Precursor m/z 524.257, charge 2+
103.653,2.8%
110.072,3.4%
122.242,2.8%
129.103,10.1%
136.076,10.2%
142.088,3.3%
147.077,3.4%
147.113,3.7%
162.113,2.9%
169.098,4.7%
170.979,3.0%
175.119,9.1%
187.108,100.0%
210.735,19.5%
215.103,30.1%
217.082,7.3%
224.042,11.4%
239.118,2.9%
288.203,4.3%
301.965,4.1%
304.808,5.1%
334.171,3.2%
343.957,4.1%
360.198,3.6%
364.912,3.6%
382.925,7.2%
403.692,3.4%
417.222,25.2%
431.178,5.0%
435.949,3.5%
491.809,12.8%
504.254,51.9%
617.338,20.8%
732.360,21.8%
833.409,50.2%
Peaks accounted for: 175.12: y1+ +R | 360.20: y3+ +GQ | 417.22: y4+ +G | 504.25: y5+ +S | 617.34: y6+ +L | 732.36: y7+ +D | 833.41: y8+ +T | 215.10: b2+ +DV | 431.18: b4+ +TD | 187.11: a2+ | 217.08: int. TD
ID: DVTDLSGGQR [confident]
Modified residues: none
Monoisotopic mass: 1046.4993 Da
Explained intensity: 71%
Bonds covered: 7 of 9
Order taken from the database: D1-V2, G8-Q9

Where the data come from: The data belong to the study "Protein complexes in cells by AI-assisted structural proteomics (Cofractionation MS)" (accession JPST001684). The sample analysed here came from Bacillus subtilis subsp. subtilis str. 168. Recorded for this sample: strain: 168. Digest: trypsin. For these measurements the instrument was Q Exactive.